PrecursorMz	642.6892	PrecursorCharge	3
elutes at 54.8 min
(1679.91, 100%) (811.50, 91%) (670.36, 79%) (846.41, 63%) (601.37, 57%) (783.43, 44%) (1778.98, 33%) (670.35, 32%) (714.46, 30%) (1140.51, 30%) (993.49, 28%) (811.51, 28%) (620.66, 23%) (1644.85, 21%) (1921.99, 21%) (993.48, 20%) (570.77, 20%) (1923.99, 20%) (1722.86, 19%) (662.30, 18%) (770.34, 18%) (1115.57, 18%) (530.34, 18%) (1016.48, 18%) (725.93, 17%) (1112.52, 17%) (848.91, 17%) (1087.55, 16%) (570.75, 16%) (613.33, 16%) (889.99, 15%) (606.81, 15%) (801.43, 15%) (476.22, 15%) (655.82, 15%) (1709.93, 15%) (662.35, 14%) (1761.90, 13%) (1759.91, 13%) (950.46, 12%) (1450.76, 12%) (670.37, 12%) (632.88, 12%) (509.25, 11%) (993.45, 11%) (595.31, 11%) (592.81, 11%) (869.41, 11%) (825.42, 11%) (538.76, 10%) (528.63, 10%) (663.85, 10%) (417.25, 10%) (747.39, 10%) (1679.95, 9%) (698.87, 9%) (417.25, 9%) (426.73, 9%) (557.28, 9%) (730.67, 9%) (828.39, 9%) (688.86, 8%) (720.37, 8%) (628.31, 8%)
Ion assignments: y3 (417.25), b4 (476.22), y4 (530.34), y5 (601.37), b10++ (606.81), y11++ (632.88), b5 (662.30), b12++ (698.87), y6 (714.46), y12++ (725.93), y13++ (783.43), y7 (811.50), y15++ (889.99), b8 (1016.48), a9 (1087.55), b9 (1115.57), y14 (1679.91), y15 (1778.98)
Sequence: FVNDWPKEVPLAIELR
Match confidence: 0.99
Calculated mass: 1925.0411 Da
Error: +2.4 ppm
Share of listed intensity explained: 40%
Bond coverage: 11 of 15
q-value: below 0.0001
Order not fixed by the main ion series: P6-E8, E14-R16
Apparently also in the isolation window: YDNRPSLFM[Oxidation]LGVGYKF (3+, m/z 641.65): y6 (670.36), b7 (846.41), b8 (993.48), b9 (1140.51), y14 (1644.85)

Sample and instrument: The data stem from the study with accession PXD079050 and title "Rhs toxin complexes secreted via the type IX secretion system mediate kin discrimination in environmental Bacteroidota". The sample was obtained from Chryseobacterium nematophagum. Experimental condition: material: culture supernatant (secreted proteins); time: overnight culture; extract: TCA precipitation. The protease used was trypsin. The measurements were made on timsTOF HT.